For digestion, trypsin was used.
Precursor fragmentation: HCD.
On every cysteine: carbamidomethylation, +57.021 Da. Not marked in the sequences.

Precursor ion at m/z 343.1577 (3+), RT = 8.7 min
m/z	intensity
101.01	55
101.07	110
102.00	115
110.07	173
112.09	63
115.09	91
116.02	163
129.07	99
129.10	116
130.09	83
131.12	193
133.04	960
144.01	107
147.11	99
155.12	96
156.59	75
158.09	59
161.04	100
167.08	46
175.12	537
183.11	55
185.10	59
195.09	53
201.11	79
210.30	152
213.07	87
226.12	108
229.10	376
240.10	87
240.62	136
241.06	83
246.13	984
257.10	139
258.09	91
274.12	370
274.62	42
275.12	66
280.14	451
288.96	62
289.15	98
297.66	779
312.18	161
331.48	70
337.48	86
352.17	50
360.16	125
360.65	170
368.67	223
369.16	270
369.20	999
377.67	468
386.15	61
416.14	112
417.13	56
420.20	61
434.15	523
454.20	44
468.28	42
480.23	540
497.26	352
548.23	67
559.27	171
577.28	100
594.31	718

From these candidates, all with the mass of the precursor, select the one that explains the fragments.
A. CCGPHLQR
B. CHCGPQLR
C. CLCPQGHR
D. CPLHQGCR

Option: C; peptide: CLCPQGHR.

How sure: 99%
Annotation: {"101.07": "imm(Q)", "110.07": "imm(H)", "112.09": "imm(R-NH3)", "133.04": "a1", "156.59": "y2 2+", "158.09": "y1-NH3", "175.12": "y1", "185.10": "y3 2+", "195.09": "GH internal", "226.12": "PQ internal", "240.62": "y4-NH3 2+", "246.13": "a2", "258.09": "CP internal", "274.12": "b2", "289.15": "y5-NH3 2+", "297.66": "y5 2+", "312.18": "y2", "337.48": "prec-NH3 3+", "352.17": "y3-NH3", "369.16": "y6-NH3 2+", "369.20": "y3", "377.67": "y6 2+", "386.15": "CPQ internal", "416.14": "b3-H2O", "420.20": "PQGH internal", "434.15": "b3", "480.23": "y4-NH3", "497.26": "y4", "577.28": "y5-NH3", "594.31": "y5"}